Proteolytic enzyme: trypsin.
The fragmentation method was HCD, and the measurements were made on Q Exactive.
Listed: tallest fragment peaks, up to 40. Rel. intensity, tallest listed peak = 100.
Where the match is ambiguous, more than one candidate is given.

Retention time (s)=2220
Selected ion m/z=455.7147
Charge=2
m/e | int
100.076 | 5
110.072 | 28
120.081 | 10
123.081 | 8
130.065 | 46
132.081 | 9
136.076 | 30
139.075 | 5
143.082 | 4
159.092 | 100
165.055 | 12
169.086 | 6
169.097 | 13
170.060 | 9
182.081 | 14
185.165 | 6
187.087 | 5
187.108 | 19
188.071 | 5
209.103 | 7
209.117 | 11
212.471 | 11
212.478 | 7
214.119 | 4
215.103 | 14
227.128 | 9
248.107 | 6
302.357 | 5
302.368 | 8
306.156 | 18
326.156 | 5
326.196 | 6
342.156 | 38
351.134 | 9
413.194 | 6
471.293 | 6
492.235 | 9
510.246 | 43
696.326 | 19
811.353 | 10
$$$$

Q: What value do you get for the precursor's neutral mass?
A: The neutral mass is 909.415 Da, from (m/z − 1.00728) × 2.

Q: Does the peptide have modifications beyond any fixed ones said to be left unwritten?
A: None.

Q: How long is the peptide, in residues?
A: Residues: 7.

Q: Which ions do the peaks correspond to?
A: 342.16 y2, 413.19 y3, 510.25 y4, 696.33 y5, 811.35 y6, 215.10 b2, 187.09 y1-18, 492.24 y4-18, 187.11 a2, 169.10 internal PA, 209.10 internal AH, 306.16 internal PAH, 110.07 Imm-H, 159.09 Imm-W

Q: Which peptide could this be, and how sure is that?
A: VDWPAHW
Probability: 99%

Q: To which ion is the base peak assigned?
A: Ion Imm-W is the peak at m/z 159.092: the immonium ion of tryptophan.